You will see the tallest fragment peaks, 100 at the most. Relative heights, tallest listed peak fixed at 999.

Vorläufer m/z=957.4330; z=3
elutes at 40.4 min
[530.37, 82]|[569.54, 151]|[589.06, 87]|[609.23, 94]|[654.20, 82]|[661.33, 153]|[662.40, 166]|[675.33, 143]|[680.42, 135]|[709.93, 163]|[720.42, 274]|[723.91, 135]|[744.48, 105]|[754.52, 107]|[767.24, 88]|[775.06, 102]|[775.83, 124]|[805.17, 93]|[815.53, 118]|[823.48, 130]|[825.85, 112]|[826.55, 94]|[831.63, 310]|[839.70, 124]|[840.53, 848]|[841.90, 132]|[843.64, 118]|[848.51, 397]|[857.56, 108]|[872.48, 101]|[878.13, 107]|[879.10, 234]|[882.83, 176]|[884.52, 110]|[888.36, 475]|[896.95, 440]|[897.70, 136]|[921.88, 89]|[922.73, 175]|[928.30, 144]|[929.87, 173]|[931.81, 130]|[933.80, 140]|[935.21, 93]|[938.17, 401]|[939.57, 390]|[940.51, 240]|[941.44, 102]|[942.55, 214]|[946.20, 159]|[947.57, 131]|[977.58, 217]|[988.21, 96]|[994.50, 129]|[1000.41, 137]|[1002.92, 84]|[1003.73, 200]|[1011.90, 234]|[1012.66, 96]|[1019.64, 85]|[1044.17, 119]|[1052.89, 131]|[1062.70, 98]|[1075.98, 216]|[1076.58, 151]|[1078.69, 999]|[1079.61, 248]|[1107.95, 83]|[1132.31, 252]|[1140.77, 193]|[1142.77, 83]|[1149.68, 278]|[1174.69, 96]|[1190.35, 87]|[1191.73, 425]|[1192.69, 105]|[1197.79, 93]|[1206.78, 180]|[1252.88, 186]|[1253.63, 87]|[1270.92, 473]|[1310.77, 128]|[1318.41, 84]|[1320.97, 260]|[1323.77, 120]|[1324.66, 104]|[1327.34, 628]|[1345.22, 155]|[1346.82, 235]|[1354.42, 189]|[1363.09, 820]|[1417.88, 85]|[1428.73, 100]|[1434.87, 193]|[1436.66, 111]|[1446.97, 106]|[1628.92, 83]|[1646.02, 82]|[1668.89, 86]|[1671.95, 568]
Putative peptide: C(cam)RNDEPYTTDAINEITEQM(ox)NQLAK
Conf.: 99%
Chemical formula: C117H188N34O46S2 | Share of listed intensity explained: 41% | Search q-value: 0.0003 | Protein's organism: Bacillus subtilis
Fragment matches: b9++ = 569.54 | b11++ = 662.40 | b5 = 675.33 | y6 = 720.42 | b14-H2O++ = 831.63 | b14++ = 840.53 | y7 = 848.51 | b15++ = 896.95 | b16++ = 947.57 | y8 = 977.58 | b18++ = 1075.98 | y9 = 1078.69 | y9 13C = 1079.61 | b19++ = 1149.68 | y10-NH3 = 1174.69 | y10 = 1191.73 | y10 13C = 1192.69 | b20++ = 1206.78 | b21++ = 1270.92 | b22++ = 1327.34 | b23++ = 1363.09 | y12 = 1434.87 | b12 = 1436.66

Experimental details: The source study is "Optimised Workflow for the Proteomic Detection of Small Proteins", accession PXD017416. The sample was obtained from Bacillus subtilis subsp. subtilis str. 168. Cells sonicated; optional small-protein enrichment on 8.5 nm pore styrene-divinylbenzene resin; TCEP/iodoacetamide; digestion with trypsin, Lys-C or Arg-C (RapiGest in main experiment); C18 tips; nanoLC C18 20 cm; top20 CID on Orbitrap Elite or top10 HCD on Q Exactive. Recorded for this sample: strain: 168 trp+; material: cells (intracellular proteins); extract: Lys-C digest; method: LTQ Orbitrap Elite, CID. Enzymatic digestion was performed using trypsin. Tandem mass spectra were obtained by CID. The fragment scans are low resolution (about ±0.5 m/z).